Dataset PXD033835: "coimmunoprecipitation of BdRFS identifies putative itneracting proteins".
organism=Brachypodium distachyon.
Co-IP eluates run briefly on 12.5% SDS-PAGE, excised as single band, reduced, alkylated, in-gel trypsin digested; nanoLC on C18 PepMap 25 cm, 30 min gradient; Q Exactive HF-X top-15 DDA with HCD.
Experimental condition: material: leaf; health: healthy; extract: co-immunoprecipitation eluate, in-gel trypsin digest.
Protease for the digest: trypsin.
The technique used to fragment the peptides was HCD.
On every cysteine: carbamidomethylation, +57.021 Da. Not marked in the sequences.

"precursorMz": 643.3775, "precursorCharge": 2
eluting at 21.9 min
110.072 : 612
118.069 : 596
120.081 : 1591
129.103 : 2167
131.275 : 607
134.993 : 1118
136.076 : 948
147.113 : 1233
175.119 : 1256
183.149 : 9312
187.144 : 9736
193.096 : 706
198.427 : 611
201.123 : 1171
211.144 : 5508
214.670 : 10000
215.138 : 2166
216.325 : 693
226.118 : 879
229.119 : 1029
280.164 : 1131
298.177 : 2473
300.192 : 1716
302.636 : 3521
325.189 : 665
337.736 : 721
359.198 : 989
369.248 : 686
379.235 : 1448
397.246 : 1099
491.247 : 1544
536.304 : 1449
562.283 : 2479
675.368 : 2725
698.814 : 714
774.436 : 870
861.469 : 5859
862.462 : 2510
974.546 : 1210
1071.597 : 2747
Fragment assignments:
187.144 a2+
861.469 y8+
1071.597 y10+
675.368 y6+
562.283 y5+
298.177 internal-PLS
129.103 y1-H2O+
215.138 b2+
300.192 internal-LSV
491.247 y4+
536.304 y10++
147.113 y1+
974.546 y9+
280.164 internal-PLS-H2O
397.246 internal-PLSV
359.198 y3-NH3+
774.436 y7+
Peptide call: TIPLSVIADQTK
Chance of being right: 99%
Mods: none
Theoretical neutral mass: 1284.7289 Da
Mass error: +9.0 ppm
Bond coverage: 8 of 11
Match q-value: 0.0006
Species: Brachypodium distachyon
Order taken from the database: T1-I2, D9-T11